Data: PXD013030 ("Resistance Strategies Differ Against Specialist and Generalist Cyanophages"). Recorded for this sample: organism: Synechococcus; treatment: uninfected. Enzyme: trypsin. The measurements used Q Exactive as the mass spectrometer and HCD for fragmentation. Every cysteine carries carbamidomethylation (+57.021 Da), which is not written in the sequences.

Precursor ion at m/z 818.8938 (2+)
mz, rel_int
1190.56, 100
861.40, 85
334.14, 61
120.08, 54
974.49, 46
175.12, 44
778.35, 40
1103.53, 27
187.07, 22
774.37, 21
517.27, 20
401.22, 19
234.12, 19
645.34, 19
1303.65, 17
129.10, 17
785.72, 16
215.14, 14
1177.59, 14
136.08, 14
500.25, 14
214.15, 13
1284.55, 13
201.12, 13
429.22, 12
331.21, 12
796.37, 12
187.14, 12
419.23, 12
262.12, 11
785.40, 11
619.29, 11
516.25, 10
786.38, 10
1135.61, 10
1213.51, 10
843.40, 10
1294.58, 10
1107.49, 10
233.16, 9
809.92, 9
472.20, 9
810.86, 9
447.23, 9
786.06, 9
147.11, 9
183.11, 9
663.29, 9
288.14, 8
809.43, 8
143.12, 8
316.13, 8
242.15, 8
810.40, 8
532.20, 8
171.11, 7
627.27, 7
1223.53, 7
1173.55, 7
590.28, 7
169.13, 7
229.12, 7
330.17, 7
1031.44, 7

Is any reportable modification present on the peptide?
No, none to report.

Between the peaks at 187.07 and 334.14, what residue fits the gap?
The two peaks differ by 147.07; this matches phenylalanine (F), residue mass 147.07.

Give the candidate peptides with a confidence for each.
EGFISEISEQGEGVR
Confidence: confident, 99%

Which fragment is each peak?
y1 at 175.12; y3 at 331.21; y5 at 517.27; y6 at 645.34; y7 at 774.37; y8 at 861.40; y9 at 974.49; y10 at 1103.53; y11 at 1190.56; y12 at 1303.65; b2 at 187.07; b3 at 334.14; b4 at 447.23; b6 at 663.29; y5-NH3 at 500.25; y8-H2O at 843.40; b3-H2O at 316.13; b4-H2O at 429.22; b5-H2O at 516.25; a4 at 419.23; int. IS-H2O at 183.11; int. IS at 201.12; int. ISE at 330.17; imm F at 120.08

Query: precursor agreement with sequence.
Compared with the calculated m/z (818.8943), the error amounts to -0.6 ppm.

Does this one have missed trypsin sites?
Count: 0.